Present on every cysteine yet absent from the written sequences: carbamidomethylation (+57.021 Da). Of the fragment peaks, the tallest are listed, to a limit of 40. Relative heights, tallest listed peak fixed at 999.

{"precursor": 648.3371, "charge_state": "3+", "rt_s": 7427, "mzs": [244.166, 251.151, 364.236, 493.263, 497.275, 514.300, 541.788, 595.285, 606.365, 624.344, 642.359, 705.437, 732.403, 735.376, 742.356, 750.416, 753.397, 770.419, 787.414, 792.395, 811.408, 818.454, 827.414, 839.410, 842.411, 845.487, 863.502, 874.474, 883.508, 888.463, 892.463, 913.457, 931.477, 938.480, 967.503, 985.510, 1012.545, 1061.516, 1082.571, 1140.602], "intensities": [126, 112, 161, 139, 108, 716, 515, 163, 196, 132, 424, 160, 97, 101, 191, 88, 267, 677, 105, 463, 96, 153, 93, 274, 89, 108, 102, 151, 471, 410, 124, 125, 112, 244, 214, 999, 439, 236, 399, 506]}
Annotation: y4 514.300, y5 +Q 642.359, y6 +Q 770.419, y7 +L 883.508, y8 +E 1012.545, y10 +GA 1140.602, y4-NH3 497.275, y5-H2O 624.344, y6-NH3 753.397, b9-H2O 842.411
Match: VTMLGTAEGAELQQPLER, 90%
Mods: none
Chemical formula: C82H139N23O29S
Backbone bonds with an ion: 6 of 17
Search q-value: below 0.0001
Protein match: Ubiquitin carboxyl-terminal hydrolase (BN1205_095190, B9PJX3)
Residues: 71-88
Species: Toxoplasma gondii
Measured neutral mass: 1941.989 Da
Probably mixed in: LHIIEVGTPPTGNQPFPK, 3+, precursor 649.03. Ions: y2 244.166, b2 251.151, b3 364.236, b5 606.365, y7 787.414, b8 863.502, y8 888.463, y9 985.510, y10 1082.571

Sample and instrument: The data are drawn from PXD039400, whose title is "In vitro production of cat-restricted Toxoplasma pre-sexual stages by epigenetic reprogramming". The study covers Homo sapiens and Toxoplasma gondii RH. Recorded for this sample: strain: RH AP2XII-1 mAID / AP2XI-2 mAID; material: infected human foreskin fibroblast cells; genotype: AP2XII-1 and AP2XI-2 conditional double knockdown (auxin-inducible degron); treatment: indole-3-acetic acid (AP2 depletion); time: 48 h; medium: DMEM with 10% fetal bovine serum. Enzyme used for proteolysis: trypsin. Spectra were acquired on Q Exactive HF.